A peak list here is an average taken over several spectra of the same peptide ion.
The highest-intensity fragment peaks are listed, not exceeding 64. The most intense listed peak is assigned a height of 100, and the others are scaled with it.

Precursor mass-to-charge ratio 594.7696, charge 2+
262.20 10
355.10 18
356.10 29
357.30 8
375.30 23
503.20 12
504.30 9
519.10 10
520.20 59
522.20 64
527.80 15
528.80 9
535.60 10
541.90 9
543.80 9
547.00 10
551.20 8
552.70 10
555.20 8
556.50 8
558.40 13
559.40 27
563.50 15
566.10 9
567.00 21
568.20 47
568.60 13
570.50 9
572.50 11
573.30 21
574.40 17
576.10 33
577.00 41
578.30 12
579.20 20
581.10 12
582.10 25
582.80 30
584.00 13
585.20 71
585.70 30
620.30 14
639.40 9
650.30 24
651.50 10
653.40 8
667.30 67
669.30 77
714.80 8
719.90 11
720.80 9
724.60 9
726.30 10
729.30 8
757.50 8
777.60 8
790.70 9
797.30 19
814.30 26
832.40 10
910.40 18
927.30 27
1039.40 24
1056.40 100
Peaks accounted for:
262.20,y2+ +EN
375.30,y3+ +L
522.20,y4+ +F
669.30,y5+ +F
832.40,y6+ +Y
520.20,b5+
667.30,b6+ +F
814.30,b7+ +F
1056.40,b9+ +LE
503.20,b5-NH3+
797.30,b7-NH3+
910.40,b8-NH3+
1039.40,b9-NH3+
585.70,prec-H2O++
Candidate sequences: {"NAGNYFFLEN": "99%"}
Modifications: none | Calculated mass: 1187.5247 Da | Explained intensity: 40% | Cleavages seen: 6 of 9 | From protein: Translation initiation factor rli1 (rli1, O60102) | Position in protein: 584-593 | Protein's organism: Schizosaccharomyces pombe

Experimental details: Material from Schizosaccharomyces pombe was analysed. The experiment used CID for fragmentation. Fragment masses are of low resolution, good to about 0.5 m/z.